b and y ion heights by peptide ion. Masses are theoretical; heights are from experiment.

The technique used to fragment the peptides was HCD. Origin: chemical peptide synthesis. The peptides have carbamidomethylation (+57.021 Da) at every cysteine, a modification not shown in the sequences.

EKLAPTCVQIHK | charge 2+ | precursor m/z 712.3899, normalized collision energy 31
147.11 / 3 y1
258.14 / 19 b2
284.17 / 13 y2
371.23 / 32 b3
397.26 / 6 y3
442.27 / 28 b4
491.76 / 16 y8++
525.31 / 5 y4
527.28 / 6 y9++
583.82 / 2 y10++
624.38 / 3 y5
639.34 / 4 b11++
647.87 / 6 y11++
784.41 / 4 y6
885.46 / 6 y7
982.51 / 100 y8
1027.52 / 2 b9
1053.55 / 37 y9
1140.61 / 4 b10
1166.64 / 23 y10
1277.67 / 1 b11

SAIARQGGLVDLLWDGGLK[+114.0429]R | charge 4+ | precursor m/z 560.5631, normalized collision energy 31
159.08 / 26 b2
175.12 / 7 y1
265.67 / 3 y3++
272.16 / 6 b3
294.18 / 5 y4++
322.70 / 3 y5++
343.20 / 4 b4
371.20 / 3 b8++
380.21 / 6 y6++
417.26 / 9 y2
427.75 / 6 b9++
473.25 / 26 y7++
477.28 / 6 b10++
499.30 / 5 b5
529.79 / 10 y8++
534.79 / 32 b11++
586.33 / 5 y9++
587.36 / 16 y4
591.34 / 8 b12++
627.36 / 4 b6
643.85 / 7 y10++
644.38 / 70 y5
656.70 / 3 y17+++
684.38 / 4 b7
693.38 / 3 y11++
694.39 / 6 y18+++
740.92 / 2 b14++
741.40 / 20 b8
759.41 / 100 y6
798.43 / 8 b15++
854.48 / 26 b9
945.49 / 81 y7
953.55 / 5 b10
1058.57 / 10 y8
1068.58 / 21 b11
1181.66 / 6 b12

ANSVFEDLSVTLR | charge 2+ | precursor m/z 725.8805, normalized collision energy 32
175.12 / 7 y1
186.09 / 23 b2
273.12 / 27 b3
288.20 / 3 y2
372.19 / 3 b4
389.25 / 11 y3
488.32 / 7 y4
540.29 / 1 y9++
575.35 / 20 y5
688.44 / 24 y6
803.46 / 31 y7
932.50 / 39 y8
1079.57 / 100 y9
1178.64 / 12 y10
1265.67 / 14 y11

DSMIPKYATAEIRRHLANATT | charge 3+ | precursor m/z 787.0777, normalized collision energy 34
120.07 / 1 y1
203.07 / 10 b2
334.11 / 15 b3
447.19 / 1 b4
576.83 / 6 y10++
727.37 / 3 y7
762.92 / 8 y14++
844.45 / 21 y15++
883.47 / 2 y8
908.49 / 7 y16++
957.02 / 100 y17++
1013.56 / 6 y18++
1079.08 / 1 y19++

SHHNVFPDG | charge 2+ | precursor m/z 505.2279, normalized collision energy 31
191.07 / 3 y2
225.10 / 4 b2
288.12 / 100 y3
361.67 / 9 b6++
362.16 / 9 b3
410.20 / 3 b7++
435.19 / 11 y4
476.20 / 15 b4
575.27 / 44 b5
722.34 / 39 b6

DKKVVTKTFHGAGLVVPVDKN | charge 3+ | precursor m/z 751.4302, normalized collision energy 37
133.06 / 31 y1
244.13 / 100 b2
261.16 / 42 y2
372.22 / 23 b3
376.18 / 36 y3
471.29 / 35 b4
570.36 / 15 b5
572.30 / 92 y5
592.84 / 6 b10++
671.37 / 21 y6
685.38 / 17 b13++
741.92 / 35 b14++
791.46 / 29 b15++
840.99 / 17 b16++
1011.58 / 11 y10

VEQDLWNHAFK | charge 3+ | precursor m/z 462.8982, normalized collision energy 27
147.11 / 38 y1
183.11 / 12 y3++
229.12 / 100 b2
251.64 / 2 y4++
294.18 / 40 y2
308.66 / 7 y5++
357.18 / 19 b3
365.22 / 31 y3
401.70 / 36 y6++
458.25 / 38 y7++
472.20 / 7 b4
502.28 / 31 y4
515.76 / 50 y8++
579.79 / 69 y9++
585.29 / 2 b5
616.32 / 62 y5
644.31 / 76 y10++
802.40 / 62 y6
915.48 / 21 y7
1030.51 / 26 y8

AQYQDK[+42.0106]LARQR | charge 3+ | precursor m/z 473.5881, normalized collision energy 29
175.12 / 2 y1
200.10 / 13 b2
407.26 / 13 y6++
464.77 / 10 y7++
528.80 / 20 y8++
610.33 / 100 y9++
674.36 / 3 y10++

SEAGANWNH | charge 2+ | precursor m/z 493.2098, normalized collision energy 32
156.08 / 22 y1
217.08 / 100 b2
270.12 / 37 y2
288.12 / 9 b3
456.20 / 17 y3
570.24 / 17 y4
641.28 / 10 y5
698.30 / 31 y6
769.34 / 58 y7

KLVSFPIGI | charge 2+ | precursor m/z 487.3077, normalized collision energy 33
132.10 / 37 y1
189.12 / 82 y2
242.19 / 6 b2
302.21 / 4 y3
336.71 / 5 b6++
341.25 / 16 b3
399.26 / 25 y4
546.33 / 9 y5
575.36 / 100 b5
672.41 / 20 b6
785.49 / 32 b7
842.51 / 16 b8

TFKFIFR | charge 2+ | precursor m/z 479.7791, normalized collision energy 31
175.12 / 16 y1
249.12 / 10 b2
322.19 / 8 y2
355.72 / 31 y5++
377.22 / 1 b3
429.26 / 12 y6++
435.27 / 24 y3
524.29 / 5 b4
582.34 / 100 y4
637.37 / 1 b5
710.43 / 86 y5
857.50 / 5 y6

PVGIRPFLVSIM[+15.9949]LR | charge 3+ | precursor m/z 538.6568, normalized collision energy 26
197.13 / 11 b2
367.72 / 2 y6++
384.23 / 2 b7++
435.24 / 3 y3
440.77 / 9 b8++
490.31 / 5 b9++
533.82 / 2 b10++
548.32 / 3 y4
624.37 / 1 y10++
635.35 / 16 y5
680.91 / 3 y11++
709.42 / 100 y12++
734.42 / 6 y6
758.96 / 38 y13++
767.46 / 3 b7
880.54 / 8 b8
979.61 / 2 b9